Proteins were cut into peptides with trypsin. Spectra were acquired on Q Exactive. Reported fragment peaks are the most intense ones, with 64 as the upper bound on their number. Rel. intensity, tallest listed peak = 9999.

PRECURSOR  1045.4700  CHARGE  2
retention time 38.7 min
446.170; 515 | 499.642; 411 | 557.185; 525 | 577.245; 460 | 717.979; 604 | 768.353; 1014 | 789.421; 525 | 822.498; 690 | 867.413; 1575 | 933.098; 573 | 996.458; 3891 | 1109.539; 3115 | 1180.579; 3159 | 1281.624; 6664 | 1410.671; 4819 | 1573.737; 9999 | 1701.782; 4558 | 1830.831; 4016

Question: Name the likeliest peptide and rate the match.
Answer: C[Carbamidomethyl]VEGAYETAIEVNNFMSR
How sure: 99%

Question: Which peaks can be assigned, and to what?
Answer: y6 (768.353); y7 (867.413); y8 (996.458); y9 (1109.539); y10 (1180.579); y11 (1281.624); y12 (1410.671); y13 (1573.737); y15 (1701.782); y16 (1830.831); b4 (446.170)

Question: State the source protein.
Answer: Protoporphyrinogen oxidase 1, chloroplastic (PPOX1, P55826), residues 516 to 533; it is shared, with other genes numbering 1.

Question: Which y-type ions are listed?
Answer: y6, y7, y8, y9, y10, y11, y12, y13, y15 and y16.